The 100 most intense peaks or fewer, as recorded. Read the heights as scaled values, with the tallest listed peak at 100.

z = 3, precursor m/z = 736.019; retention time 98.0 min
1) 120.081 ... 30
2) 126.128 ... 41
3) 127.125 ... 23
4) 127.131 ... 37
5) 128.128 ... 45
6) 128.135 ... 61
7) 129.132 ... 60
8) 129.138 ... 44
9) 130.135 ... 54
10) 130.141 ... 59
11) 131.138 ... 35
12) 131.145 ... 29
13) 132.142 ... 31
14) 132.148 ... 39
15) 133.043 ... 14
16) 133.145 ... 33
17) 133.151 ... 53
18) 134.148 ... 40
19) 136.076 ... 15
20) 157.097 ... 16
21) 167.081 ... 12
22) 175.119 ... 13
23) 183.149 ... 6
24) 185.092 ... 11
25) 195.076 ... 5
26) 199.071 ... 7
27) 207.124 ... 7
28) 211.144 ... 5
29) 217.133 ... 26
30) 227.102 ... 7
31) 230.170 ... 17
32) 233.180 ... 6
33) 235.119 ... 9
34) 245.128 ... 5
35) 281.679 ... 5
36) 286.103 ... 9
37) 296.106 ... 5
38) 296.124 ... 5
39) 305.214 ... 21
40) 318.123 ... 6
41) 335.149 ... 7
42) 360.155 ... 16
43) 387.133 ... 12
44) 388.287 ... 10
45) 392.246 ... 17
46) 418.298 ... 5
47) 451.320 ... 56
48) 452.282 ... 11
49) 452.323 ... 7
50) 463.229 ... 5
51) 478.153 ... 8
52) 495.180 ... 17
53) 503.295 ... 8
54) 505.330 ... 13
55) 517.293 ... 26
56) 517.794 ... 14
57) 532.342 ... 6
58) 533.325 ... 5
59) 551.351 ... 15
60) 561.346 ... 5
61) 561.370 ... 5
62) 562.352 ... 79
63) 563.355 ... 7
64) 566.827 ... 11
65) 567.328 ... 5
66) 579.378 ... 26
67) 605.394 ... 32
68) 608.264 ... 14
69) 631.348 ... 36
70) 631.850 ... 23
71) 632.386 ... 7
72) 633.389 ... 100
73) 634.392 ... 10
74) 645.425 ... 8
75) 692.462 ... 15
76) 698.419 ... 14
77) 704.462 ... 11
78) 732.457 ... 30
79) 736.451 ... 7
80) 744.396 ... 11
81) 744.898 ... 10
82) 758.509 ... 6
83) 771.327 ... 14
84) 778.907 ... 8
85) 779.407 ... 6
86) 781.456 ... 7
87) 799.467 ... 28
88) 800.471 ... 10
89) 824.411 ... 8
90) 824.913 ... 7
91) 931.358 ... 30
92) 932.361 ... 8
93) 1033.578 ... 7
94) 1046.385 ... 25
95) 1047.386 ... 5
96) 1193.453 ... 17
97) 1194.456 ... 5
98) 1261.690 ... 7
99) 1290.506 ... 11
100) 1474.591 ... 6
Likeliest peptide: [+304.2071]-SLGAVPSPFDC[+57.0215]YLC[+57.0215]C[+57.0215]R (0.99)
Elemental formula: C89[13C]7H149N23[15N]2O28S3
Backbone bonds with an ion: 14 of 15
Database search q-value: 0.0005
Organism: Rattus norvegicus
Measured neutral mass: 2205.035 Da
Termini: one end was not made by the enzyme
Order not shown by the fragments: P6-S7
Assignments: 175.12 y1, 335.15 y2, 495.18 y3, 608.26 y4, 771.33 y5, 931.36 y6, 1046.39 y7, 1193.45 y8, 1290.51 y9, 1474.59 y11, 392.25 b1, 505.33 b2, 562.35 b3, 633.39 b4, 732.46 b5, 318.12 y2-NH3, 478.15 y3-NH3, 296.12 y4-NH3²⁺, 605.39 a4, 704.46 a5, 360.16 int. PFD, 120.08 imm F, 133.04 imm C(cam), 136.08 imm Y, 305.21 tag ion, 126.13 reporter ion, 127.13 reporter ion, 127.13 reporter ion, 128.13 reporter ion, 128.14 reporter ion, 129.13 reporter ion, 129.14 reporter ion, 130.14 reporter ion, 130.14 reporter ion, 131.14 reporter ion, 131.15 reporter ion, 132.14 reporter ion, 132.15 reporter ion, 133.15 reporter ion, 133.15 reporter ion, 134.15 reporter ion, 563.36 b3 M+1, 634.39 b4 M+1, 932.36 y6 M+1, 1047.39 y7 M+1, 1194.46 y8 M+1

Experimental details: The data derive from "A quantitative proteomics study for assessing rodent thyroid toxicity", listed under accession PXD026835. The sample was sourced from Rattus norvegicus. Proteolysis: trypsin. Fragmentation: HCD; instrument: Q Exactive HF.